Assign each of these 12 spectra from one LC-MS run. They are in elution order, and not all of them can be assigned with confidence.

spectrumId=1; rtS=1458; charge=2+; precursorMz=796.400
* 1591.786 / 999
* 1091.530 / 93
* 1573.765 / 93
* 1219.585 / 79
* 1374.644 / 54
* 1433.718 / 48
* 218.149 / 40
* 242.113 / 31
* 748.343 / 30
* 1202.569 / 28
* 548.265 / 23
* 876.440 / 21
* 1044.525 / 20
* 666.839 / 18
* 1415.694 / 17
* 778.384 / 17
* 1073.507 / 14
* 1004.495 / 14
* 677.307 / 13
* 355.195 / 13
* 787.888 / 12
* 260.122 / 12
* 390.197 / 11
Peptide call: ASTLQSQKAEGTGDAK
Estimated confidence: high
Molecular formula: C64H110N20O27 | Bond coverage: 11 of 15 | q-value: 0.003 | Neutral mass: 1590.785 Da
Peak labels:
y2: 218.15
y4: 390.20
y6: 548.27
y7: 677.31
y8: 748.34
y9: 876.44
y10: 1004.50
y11: 1091.53
y12: 1219.59
y13^2: 666.84
y14: 1433.72
b3: 260.12
b10: 1044.53
b14: 1374.64
y12-NH3: 1202.57
y14-H2O: 1415.69
b3-H2O: 242.11
b4-H2O: 355.20
precursor-NH3^2: 787.89
precursor: 1591.79

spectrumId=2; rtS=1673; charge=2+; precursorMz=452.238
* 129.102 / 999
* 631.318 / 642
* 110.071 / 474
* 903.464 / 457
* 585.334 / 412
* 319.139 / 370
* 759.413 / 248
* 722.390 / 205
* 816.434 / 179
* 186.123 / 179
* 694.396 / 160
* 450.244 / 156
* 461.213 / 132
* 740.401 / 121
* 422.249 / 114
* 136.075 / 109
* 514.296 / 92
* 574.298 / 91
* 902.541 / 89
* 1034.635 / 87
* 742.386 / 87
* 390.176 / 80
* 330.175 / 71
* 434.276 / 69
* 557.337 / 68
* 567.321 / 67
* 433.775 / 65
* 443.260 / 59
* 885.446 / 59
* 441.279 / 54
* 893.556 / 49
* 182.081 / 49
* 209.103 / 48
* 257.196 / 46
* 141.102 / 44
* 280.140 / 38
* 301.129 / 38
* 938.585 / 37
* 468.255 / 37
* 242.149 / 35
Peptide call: SGKGLAAHY
Estimated confidence: high
Molecular formula: C40H62N12O12 | Bond coverage: 8 of 8 | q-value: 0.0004 | Neutral mass: 902.461 Da
Peak labels:
y1: 182.08
y2: 319.14
y3: 390.18
y4: 461.21
y5: 574.30
y6: 631.32
y7: 759.41
y8: 816.43
b4: 330.18
b5: 443.26
b6: 514.30
b7: 585.33
b8: 722.39
y2-H2O: 301.13
y7-NH3: 742.39
b7-H2O: 567.32
a7: 557.34
a8: 694.40
precursor: 903.46
int GK: 186.12
int AH: 209.10
int GLA: 242.15
int AAH: 280.14
H immonium: 110.07
Y immonium: 136.08

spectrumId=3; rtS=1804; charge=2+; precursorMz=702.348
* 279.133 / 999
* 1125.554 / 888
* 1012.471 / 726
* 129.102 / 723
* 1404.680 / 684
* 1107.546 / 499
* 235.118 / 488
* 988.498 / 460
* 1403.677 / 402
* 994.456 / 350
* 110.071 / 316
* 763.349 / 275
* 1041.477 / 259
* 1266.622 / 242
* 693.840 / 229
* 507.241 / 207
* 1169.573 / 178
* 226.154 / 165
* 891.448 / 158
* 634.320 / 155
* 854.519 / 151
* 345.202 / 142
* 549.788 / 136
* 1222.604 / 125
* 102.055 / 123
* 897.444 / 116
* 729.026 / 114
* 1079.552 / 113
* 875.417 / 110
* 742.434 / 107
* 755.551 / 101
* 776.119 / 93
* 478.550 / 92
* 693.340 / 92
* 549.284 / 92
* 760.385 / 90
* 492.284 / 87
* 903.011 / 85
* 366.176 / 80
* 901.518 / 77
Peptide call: HPKPYHHDLPY
Estimated confidence: high
Molecular formula: C67H90N18O16 | Bond coverage: 8 of 10 | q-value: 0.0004 | Neutral mass: 1402.681 Da
Peak labels:
y2: 279.13
y4: 507.24
y8: 1041.48
y9: 1169.57
y10: 1266.62
b2: 235.12
b6: 760.39
b7: 897.44
b8: 1012.47
b9: 1125.55
b10: 1222.60
y6-H2O: 763.35
b3-H2O: 345.20
b8-H2O: 994.46
b9-H2O: 1107.55
precursor-H2O^2: 693.34
precursor: 1403.68
int PK: 226.15
int HDL: 366.18
H immonium: 110.07
precursor 13C: 1404.68

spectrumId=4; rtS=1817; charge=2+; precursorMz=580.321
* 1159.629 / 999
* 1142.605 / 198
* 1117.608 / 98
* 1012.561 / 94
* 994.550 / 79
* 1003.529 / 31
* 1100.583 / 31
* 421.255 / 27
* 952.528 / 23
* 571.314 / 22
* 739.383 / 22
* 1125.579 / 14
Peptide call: RPREAEVRF
Estimated confidence: fairly high
Molecular formula: C50H82N18O14 | Bond coverage: 3 of 8 | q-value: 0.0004 | Neutral mass: 1158.627 Da
Peak labels:
y3: 421.26
y8: 1003.53
b6: 739.38
b8: 994.55
precursor-H2O^2: 571.31
precursor: 1159.63

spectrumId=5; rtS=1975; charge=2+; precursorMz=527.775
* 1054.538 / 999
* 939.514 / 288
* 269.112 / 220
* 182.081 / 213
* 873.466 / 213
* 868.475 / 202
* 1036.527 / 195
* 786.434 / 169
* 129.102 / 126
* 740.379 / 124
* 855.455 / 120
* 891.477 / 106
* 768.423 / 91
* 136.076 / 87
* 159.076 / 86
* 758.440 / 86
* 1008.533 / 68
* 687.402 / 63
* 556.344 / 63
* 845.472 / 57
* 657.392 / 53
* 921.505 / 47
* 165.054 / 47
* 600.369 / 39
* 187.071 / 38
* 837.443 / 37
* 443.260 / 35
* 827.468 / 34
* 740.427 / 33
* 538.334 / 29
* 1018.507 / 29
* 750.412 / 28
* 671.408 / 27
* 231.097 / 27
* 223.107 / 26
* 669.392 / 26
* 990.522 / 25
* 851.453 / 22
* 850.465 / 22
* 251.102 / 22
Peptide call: DAKKLTESY
Estimated confidence: high
Molecular formula: C46H75N11O17 | Bond coverage: 8 of 8 | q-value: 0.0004 | Neutral mass: 1053.535 Da
Peak labels:
y1: 182.08
y2: 269.11
y6: 740.38
y7: 868.48
y8: 939.51
b2: 187.07
b4: 443.26
b5: 556.34
b6: 657.39
b7: 786.43
b8: 873.47
y2-H2O: 251.10
y7-H2O: 850.47
y7-NH3: 851.45
y8-H2O: 921.51
b5-H2O: 538.33
b7-H2O: 768.42
b8-H2O: 855.46
a2: 159.08
a7: 758.44
a8: 845.47
precursor: 1054.54
int TE: 231.10
Y immonium: 136.08

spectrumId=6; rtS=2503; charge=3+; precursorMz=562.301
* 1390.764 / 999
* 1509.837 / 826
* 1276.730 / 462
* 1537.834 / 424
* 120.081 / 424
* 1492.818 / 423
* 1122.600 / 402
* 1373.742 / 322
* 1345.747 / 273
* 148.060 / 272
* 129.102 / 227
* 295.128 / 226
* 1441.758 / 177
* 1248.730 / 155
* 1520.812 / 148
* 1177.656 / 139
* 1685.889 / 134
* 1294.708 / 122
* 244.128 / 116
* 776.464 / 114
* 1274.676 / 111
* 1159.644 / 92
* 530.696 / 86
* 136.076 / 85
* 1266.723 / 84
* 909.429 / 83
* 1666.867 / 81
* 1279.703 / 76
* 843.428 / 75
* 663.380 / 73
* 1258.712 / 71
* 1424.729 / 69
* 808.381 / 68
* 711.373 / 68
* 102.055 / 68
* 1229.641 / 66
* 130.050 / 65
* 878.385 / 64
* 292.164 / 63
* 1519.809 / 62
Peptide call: SGVYKKLTGKDVNFE
Estimated confidence: high
Molecular formula: C76H121N19O24 | Bond coverage: 8 of 14 | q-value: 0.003 | Neutral mass: 1683.881 Da
Peak labels:
y1: 148.06
y2: 295.13
y7: 808.38
y8: 909.43
y12: 1441.76
b3: 244.13
b6: 663.38
b7: 776.46
b11: 1177.66
b12: 1276.73
b13: 1390.76
b14: 1537.83
y1-H2O: 130.05
y12-NH3: 1424.73
b11-H2O: 1159.64
b12-H2O: 1258.71
b13-NH3: 1373.74
b14-H2O: 1519.81
b14-NH3: 1520.81
a12: 1248.73
a14: 1509.84
int YK: 292.16
E immonium: 102.06
F immonium: 120.08
Y immonium: 136.08

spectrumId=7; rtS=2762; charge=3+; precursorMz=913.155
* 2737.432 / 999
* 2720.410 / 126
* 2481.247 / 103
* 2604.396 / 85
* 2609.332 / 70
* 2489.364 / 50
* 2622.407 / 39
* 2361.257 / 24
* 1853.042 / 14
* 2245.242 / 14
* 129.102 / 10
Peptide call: KKGNFNYIEFTRILKHGAKDKDD
Estimated confidence: fairly high
Molecular formula: C123H193N35O36 | Bond coverage: 6 of 22 | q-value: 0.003 | Neutral mass: 2736.443 Da
Peak labels:
y21: 2481.25
y22: 2609.33
b2^2: 129.10
b15: 1853.04
b20: 2361.26
b21: 2489.36
b22: 2604.40
precursor: 2737.43

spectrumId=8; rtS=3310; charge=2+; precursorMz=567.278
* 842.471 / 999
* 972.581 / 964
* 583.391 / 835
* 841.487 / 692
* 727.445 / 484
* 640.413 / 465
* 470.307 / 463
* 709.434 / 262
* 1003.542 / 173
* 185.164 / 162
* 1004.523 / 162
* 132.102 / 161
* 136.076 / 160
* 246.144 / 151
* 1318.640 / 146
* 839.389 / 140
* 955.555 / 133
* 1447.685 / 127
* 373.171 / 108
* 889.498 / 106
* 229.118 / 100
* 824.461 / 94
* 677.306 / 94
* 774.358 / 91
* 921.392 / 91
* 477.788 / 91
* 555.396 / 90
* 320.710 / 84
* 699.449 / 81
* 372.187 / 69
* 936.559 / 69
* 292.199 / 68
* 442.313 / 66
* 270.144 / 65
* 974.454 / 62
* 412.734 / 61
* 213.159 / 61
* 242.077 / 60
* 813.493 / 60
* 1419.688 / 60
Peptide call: VIM[Oxidation]PHNMYL
Estimated confidence: fairly high
Molecular formula: C51H80N12O13S2 | Bond coverage: 5 of 8 | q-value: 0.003 | Neutral mass: 1132.541 Da
Peak labels:
y1: 132.10
y5: 677.31
y6: 774.36
y7: 921.39
b2: 213.16
b7: 839.39
a2: 185.16
Y immonium: 136.08

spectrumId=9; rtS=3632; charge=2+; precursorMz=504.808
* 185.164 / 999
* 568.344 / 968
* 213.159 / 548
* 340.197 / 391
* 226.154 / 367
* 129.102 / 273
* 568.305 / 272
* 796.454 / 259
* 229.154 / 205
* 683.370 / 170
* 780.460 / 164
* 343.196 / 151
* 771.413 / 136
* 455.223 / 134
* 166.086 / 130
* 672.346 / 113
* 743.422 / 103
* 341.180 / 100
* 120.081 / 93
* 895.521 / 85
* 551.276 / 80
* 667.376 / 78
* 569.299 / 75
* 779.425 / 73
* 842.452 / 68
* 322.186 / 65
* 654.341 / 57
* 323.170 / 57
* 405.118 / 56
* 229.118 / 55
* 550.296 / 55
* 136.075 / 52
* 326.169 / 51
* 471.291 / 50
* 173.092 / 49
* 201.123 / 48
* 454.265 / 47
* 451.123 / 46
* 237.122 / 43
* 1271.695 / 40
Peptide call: IVIDPKNPL
Estimated confidence: high
Molecular formula: C47H81N11O13 | Bond coverage: 7 of 8 | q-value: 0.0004 | Neutral mass: 1007.601 Da
Peak labels:
y2: 229.15
y3: 343.20
y4: 471.29
y5: 568.34
y6: 683.37
y7: 796.45
y8: 895.52
b2: 213.16
b7: 780.46
y3-NH3: 326.17
y4-NH3: 454.27
y7-NH3: 779.43
a2: 185.16
int ID-CO: 201.12
int PK: 226.15
int ID: 229.12
int PKN: 340.20
int DPK: 341.18
int DPKN: 455.22

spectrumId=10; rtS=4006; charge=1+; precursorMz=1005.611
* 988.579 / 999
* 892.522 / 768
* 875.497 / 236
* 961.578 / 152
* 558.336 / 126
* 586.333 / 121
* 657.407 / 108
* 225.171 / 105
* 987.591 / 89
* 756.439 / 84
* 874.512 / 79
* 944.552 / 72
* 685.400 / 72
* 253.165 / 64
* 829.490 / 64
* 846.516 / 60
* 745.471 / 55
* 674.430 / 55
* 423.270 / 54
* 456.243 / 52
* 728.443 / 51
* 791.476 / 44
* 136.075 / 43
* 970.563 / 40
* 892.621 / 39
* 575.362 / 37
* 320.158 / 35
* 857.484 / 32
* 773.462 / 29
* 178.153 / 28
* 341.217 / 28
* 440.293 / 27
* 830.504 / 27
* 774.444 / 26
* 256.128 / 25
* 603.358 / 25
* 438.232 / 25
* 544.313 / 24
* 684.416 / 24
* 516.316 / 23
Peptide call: unknown
Neutral mass: 1004.604 Da

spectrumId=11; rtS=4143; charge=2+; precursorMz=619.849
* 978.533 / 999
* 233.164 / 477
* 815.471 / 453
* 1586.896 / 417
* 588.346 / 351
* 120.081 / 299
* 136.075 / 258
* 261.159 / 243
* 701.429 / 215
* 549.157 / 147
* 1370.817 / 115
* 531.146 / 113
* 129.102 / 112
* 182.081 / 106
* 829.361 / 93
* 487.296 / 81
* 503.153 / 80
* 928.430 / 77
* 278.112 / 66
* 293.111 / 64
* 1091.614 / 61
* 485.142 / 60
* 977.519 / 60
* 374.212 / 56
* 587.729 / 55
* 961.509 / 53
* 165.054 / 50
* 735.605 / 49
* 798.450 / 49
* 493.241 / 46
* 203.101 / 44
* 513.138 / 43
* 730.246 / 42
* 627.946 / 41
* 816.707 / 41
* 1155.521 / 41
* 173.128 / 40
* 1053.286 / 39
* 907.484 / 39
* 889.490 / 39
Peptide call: FLYNLTLQRA
Estimated confidence: high
Molecular formula: C58H91N15O15 | Bond coverage: 7 of 9 | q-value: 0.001 | Neutral mass: 1237.683 Da
Peak labels:
y3: 374.21
y4: 487.30
y5: 588.35
y6: 701.43
y7: 815.47
y8: 978.53
y9: 1091.61
b2: 261.16
y7-NH3: 798.45
y8-NH3: 961.51
a2: 233.16
int YN: 278.11
F immonium: 120.08
Y immonium: 136.08

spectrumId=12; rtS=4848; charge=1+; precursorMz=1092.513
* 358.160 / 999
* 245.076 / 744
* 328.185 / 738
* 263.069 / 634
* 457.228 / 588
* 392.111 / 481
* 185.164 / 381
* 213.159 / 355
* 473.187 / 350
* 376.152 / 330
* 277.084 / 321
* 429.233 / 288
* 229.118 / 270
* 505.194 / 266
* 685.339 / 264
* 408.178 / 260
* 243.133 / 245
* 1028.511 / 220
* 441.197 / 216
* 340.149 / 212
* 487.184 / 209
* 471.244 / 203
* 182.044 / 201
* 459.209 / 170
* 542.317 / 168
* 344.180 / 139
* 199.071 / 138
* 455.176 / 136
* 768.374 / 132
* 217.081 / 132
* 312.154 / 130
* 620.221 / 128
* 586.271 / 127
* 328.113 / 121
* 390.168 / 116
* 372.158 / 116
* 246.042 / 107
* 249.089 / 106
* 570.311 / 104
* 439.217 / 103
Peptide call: VLDELDM[Oxidation]EL
Estimated confidence: high
Molecular formula: C46H77N9O19S | Bond coverage: 5 of 8 | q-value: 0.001 | Neutral mass: 1091.506 Da
Peak labels:
y3: 408.18
b2: 213.16
b3: 328.19
b4: 457.23
b5: 570.31
b6: 685.34
y2-H2O: 243.13
y3-CH4SO: 344.18
y3-H2O: 390.17
y4-CH4SO: 459.21
y4-H2O: 505.19
b4-H2O: 439.22
b7-CH4SO: 768.37
a2: 185.16
a4: 429.23
a5: 542.32
precursor-CH4SO: 1028.51
int LDE-H2O: 340.15
int LDE: 358.16
int LDM[Oxidation]: 376.15
int DM[Oxidation]E: 392.11
int LDEL: 471.24
int DELD: 473.19

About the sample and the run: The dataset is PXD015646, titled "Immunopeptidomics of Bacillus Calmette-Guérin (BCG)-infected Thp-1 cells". Sample preparation did not include digestion with a protease. Instrument of acquisition: Orbitrap Fusion Lumos.